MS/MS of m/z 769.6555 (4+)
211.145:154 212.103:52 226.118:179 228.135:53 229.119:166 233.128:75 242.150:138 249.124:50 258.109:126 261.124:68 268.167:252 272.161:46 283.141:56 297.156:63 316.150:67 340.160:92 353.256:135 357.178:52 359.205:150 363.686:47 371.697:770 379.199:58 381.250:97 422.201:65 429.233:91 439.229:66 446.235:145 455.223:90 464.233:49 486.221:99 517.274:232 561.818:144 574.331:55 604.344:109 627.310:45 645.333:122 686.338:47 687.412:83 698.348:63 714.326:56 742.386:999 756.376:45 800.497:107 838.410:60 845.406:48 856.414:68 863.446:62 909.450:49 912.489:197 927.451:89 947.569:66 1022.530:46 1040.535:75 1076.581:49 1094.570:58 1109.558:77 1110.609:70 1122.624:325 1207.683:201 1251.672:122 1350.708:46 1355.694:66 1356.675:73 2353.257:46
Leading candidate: GPGQVSTAASALSLDLQEVEPLGLPQASPSR
Assignment confidence: 0.99
Elemental formula: C132H219N37O47; Precursor error: +1.5 ppm; Share of listed intensity explained: 77%; Bonds covered: 17 of 30; Protein: Enhancer of mRNA-decapping protein 4 (Edc4, Q3UJB9); Taxon: Mus musculus; Order not fixed by the main ion series: G1-G3, S6-T7, A9-S10, S13-D15, L16-V19, P21-L22, G23-L24, P29-R31
Peak identities: int(PL) at 211.15 | b(3) at 212.10 | int(PQ) at 226.12 | int(QV) at 228.14 | int(LD) at 229.12 | int(LQ) at 242.15 | int(QE) at 258.11 | int(PLG) at 268.17 | int(SAL) at 272.16 | int(PGQ) at 283.14 | int(PQA) at 297.16 | int(SLD) at 316.15 | b(4) at 340.16 | int(DLQ) at 357.18 | y(3) at 359.21 | y(7)^2+ at 371.70 | int(PLGL) at 381.25 | b(5)-NH3 at 422.20 | int(LSLD) at 429.23 | b(5) at 439.23 | y(4) at 446.24 | int(DLQE) at 486.22 | y(5) at 517.27 | y(11)^2+ at 561.82 | b(7) at 627.31 | y(6) at 645.33 | b(8) at 698.35 | y(7) at 742.39 | b(10)-H2O at 838.41 | b(10) at 856.41 | b(11)-H2O at 909.45 | y(9) at 912.49 | b(11) at 927.45 | b(12)-H2O at 1022.53 | b(12) at 1040.54 | b(13)-H2O at 1109.56 | y(21)^2+ at 1110.61 | y(11) at 1122.62 | y(12) at 1251.67 | b(15) at 1355.69
Probably co-isolated: SLMPYFLLTQAVR, charge 2, m/z 769.93; its peaks: y(5) at 574.33 | y(6) at 687.41 | y(7) at 800.50 | y(8) at 947.57 | y(10) at 1207.68

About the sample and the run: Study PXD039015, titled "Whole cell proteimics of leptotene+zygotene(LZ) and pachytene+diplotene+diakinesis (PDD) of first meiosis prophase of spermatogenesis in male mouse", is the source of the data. Sample from Mus musculus. The protease here was trypsin. These are HCD spectra acquired on Q Exactive Plus.